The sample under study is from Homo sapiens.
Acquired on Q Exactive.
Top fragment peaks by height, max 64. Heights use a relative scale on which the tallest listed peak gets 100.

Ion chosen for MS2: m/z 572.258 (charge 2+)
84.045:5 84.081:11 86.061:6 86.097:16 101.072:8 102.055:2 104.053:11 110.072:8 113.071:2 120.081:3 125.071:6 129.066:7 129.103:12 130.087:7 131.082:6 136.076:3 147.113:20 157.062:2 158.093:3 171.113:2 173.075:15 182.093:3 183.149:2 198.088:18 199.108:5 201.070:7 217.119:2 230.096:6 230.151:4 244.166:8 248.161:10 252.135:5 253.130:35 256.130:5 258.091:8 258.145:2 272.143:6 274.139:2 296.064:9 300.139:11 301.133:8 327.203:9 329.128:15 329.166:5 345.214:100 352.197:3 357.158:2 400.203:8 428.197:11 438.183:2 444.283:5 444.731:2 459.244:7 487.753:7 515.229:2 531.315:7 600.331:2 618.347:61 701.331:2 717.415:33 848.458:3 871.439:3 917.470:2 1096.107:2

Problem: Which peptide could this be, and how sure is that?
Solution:
  AGS(ph)MVSSVPTK [0.99]

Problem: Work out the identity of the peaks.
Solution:
ion	m/z
y3	345.214
y6	618.347
y7	717.415
y1	147.113
b3-H3PO4	198.088
b4-H3PO4	329.128
y1-H2O	129.103
b5-H3PO4	428.197
imm. M	104.053
imm. K-NH3	84.081
y2	248.161
y3-H2O	327.203
b3	296.064
a2	101.072
y5	531.315
b2	129.066
y1-NH3	130.087
y10-H3PO4++	487.753
y9-H3PO4++	459.244
internal PT	199.108
y4	444.283
internal VSS-H2O	256.130
y2-H2O	230.151
y8	848.458
y6-H2O	600.331
y9-H3PO4	917.470
b8-H3PO4	701.331
b6-H3PO4	515.229
internal PT-CO	171.113
internal VSS	274.139

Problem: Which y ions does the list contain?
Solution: y1, y2, y3, y4, y5, y6, y7 and y8.

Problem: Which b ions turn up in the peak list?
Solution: b2 and b3.